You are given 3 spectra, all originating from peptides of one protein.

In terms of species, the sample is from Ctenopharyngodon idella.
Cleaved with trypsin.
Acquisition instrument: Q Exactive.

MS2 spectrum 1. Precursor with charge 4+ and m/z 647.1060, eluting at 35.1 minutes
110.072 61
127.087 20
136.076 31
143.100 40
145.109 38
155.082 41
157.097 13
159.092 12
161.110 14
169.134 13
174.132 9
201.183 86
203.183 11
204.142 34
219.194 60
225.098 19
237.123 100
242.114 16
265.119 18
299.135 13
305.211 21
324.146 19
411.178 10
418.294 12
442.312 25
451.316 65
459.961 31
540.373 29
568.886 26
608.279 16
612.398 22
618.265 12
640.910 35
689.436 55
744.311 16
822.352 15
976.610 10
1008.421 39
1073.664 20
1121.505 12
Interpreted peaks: y1 +K[+304.2054] 451.316 | y2 2+ +K[+304.2054] 442.312 | y4 2+ +PV 540.373 | y5 2+ +G 568.886 | y6 2+ +S 612.398 | y7 2+ +G 640.910 | y8 2+ +P 689.436 | y8 3+ 459.961 | b2 +TY 265.119 | b6 822.352 | b8 +AD 1008.421 | b9 +L 1121.505 | b5-H2O 618.265 | a2 237.123 | internal PG-CO 127.087 | internal PG 155.082 | internal SH 225.098 | internal SPG 242.114 | internal PGSG 299.135 | internal HW 324.146 | internal SHW 411.178 | immonium H 110.072 | immonium Y 136.076 | immonium W 159.092 | cleaved tag 305.211
Candidate: TYFSHWADLSPGSGPVK[+304.2054]K[+304.2054]
Assignment confidence: 0.99
Competing matches: -

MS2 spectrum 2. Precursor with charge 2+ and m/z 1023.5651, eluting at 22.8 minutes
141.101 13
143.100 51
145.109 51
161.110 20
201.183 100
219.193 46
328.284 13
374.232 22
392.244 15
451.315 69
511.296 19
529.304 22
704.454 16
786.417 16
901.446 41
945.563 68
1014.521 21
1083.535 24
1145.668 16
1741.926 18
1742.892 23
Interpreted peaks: y1 +K[+304.2054] 451.315 | y4 +GPV 704.454 | y7 +PGS 945.563 | y9 +LS 1145.668 | b1 +[+304.2054]-S 392.244 | b2 +H 529.304 | b4 +WA 786.417 | b5 +D 901.446 | b6 +L 1014.521 | b2-H2O 511.296 | b7-H2O 1083.535
Candidate: [+304.2054]-SHWADLSPGSGPVK[+304.2054]
Assignment confidence: 0.99
Competing matches: -

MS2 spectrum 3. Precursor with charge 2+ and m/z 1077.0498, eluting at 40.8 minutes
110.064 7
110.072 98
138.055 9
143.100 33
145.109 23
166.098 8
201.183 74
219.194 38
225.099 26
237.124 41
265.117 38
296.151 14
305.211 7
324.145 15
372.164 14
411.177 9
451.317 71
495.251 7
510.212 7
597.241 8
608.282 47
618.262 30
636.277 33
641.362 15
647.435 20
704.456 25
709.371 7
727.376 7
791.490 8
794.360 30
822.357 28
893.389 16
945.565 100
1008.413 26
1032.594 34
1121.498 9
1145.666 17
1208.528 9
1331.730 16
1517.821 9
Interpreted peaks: y1 +K[+304.2054] 451.317 | y3 +PV 647.435 | y4 +G 704.456 | y5 +S 791.490 | y7 +PG 945.565 | y8 +S 1032.594 | y9 +L 1145.666 | y11 +AD 1331.730 | y12 +W 1517.821 | b2 +TY 265.117 | b5 +FSH 636.277 | b6 +W 822.357 | b7 +A 893.389 | b8 +D 1008.413 | b9 +L 1121.498 | b10 +S 1208.528 | b5-H2O 618.262 | a2 237.124 | a5 608.282 | a6 794.360 | internal HW-CO 296.151 | internal HW 324.145 | internal FSH 372.164 | internal SHW 411.177 | internal PGSGPV 495.251 | immonium H 110.072 | cleaved tag 305.211
Candidate: TYFSHWADLSPGSGPVK[+304.2054]
Assignment confidence: 0.99
Competing matches: -

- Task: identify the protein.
  Hemoglobin subunit alpha (Q8JH84).

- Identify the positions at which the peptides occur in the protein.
  TYFSHWADLSPGSGPVK (42-58), TYFSHWADLSPGSGPVKK (42-59), SHWADLSPGSGPVK (45-58).

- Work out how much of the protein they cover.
  Coverage = 18/143 residues = 13%.